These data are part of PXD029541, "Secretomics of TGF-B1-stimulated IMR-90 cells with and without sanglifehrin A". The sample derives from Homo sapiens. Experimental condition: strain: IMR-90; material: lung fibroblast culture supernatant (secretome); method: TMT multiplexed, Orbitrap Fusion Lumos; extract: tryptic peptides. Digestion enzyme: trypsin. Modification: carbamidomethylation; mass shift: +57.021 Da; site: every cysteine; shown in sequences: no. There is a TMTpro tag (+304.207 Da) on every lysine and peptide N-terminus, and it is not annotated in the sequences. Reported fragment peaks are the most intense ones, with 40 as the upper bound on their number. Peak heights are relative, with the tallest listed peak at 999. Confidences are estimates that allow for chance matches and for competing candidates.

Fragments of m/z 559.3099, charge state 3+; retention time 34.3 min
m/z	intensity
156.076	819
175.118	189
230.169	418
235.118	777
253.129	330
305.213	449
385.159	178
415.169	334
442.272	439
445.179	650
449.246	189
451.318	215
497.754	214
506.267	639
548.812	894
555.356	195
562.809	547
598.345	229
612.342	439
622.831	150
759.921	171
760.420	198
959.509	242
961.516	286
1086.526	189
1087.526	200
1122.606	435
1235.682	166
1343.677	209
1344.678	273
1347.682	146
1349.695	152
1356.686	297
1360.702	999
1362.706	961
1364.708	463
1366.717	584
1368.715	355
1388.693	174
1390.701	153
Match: SRPHDNIVISPH
Probability correct: 0.99
Molecular formula: C67[13C]7H119N21[15N]2O21
Monoisotopic mass: 1674.9126 Da
Bond coverage: 6 of 11
From protein: Glia-derived nexin (SERPINE2, P07093)
Position in protein: 45-56
Taxon: Homo sapiens
Assignments:
y1 +H 156.076
y2 +P 253.129
b5(2+) 449.246
b6(2+) +N 506.267
b7(2+) +I 562.809
b8(2+) +V 612.342
y2-18 235.118
b6-17(2+) 497.754
cleaved tag 305.213